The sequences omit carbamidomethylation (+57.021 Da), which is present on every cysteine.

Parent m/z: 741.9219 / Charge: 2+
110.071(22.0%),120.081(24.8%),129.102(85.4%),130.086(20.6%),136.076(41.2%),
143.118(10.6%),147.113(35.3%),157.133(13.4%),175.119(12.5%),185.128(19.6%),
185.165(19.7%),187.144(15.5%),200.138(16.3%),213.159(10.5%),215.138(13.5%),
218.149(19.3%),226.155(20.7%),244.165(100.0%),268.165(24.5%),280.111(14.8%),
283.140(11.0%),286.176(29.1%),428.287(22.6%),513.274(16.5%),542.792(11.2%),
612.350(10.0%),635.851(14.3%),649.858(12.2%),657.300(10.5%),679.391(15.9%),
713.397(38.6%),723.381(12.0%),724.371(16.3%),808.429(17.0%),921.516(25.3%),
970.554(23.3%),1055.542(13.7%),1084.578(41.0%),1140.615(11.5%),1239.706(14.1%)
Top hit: LATIYLEHNPIAK
Probability: 99%
Also possible: n/a
Calculated monoisotopic mass: 1481.8242 Da; Explained intensity: 57%; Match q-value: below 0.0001; Source protein: Dynein axonemal assembly factor 1 homolog (100117790, A0A7M7H1I1); Measured neutral mass: 1481.829 Da
Fragment matches: 147.113 -> y1 | 218.149 -> y2 | 428.287 -> y4 | 679.391 -> y6 | 808.429 -> y7 | 921.516 -> y8 | 1084.578 -> y9 | 542.792 -> y9^2 | 649.858 -> y11^2 | 185.128 -> b2 | 286.176 -> b3 | 1055.542 -> b9 | 129.102 -> y1-H2O | 130.086 -> y1-NH3 | 200.138 -> y2-H2O | 268.165 -> b3-H2O | 157.133 -> a2 | 187.144 -> int(TI-CO) | 215.138 -> int(TI) | 110.071 -> imm H | 136.076 -> imm Y

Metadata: The biological material was derived from Nasonia vitripennis. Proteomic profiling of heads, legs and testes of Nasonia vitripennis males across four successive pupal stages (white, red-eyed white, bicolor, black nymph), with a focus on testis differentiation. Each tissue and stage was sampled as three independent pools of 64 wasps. Proteolysis: trypsin. Run on Q Exactive HF.